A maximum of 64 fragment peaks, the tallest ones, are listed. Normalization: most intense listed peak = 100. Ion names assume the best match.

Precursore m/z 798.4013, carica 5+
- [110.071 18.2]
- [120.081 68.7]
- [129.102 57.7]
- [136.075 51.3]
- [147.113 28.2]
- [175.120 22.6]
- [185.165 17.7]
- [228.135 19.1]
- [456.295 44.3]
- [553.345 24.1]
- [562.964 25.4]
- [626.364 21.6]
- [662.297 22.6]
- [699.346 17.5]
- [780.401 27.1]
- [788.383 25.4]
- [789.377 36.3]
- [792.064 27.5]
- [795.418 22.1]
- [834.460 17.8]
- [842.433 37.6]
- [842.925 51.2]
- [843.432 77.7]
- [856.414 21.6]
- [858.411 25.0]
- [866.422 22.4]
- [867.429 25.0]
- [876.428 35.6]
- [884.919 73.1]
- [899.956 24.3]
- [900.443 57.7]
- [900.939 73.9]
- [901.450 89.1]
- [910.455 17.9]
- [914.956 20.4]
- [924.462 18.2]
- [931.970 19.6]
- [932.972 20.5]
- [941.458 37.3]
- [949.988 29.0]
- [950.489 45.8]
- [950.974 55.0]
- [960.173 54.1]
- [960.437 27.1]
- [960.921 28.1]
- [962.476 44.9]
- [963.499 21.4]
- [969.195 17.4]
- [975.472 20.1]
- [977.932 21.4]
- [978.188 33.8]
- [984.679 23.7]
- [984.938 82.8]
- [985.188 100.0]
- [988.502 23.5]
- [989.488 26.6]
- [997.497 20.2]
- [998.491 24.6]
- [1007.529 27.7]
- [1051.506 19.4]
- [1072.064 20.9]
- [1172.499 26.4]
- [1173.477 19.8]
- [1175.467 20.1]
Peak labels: 175.120: y1 +R | 962.476: y8 | 856.414: y15^2 | 884.919: y16^2 +G | 941.458: y17^2 +L | 867.429: b15^2 | 997.497: b17^2 +LF | 989.488: y18-17^2 | 858.411: b15-18^2 | 914.956: b16-18^2 | 988.502: b17-18^2 | 228.135: internal-LGG | 110.071: immonium H | 120.081: immonium F | 136.075: immonium Y
Putative peptide: IMTFPQQREPYSGPTLFLLGGNSTYVQPSHHSEIR [60%]
Measured neutral mass: 3986.970 Da

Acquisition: Species listed for the study: Homo sapiens and Mus musculus. Sample conditions: strain: C57BL/6; material: cerebellum; genotype: wild type; extract: whole tissue lysate (8 M urea); method: Orbitrap Exploris 480. Peptides were produced with trypsin as the protease. The peptide ions were fragmented by HCD.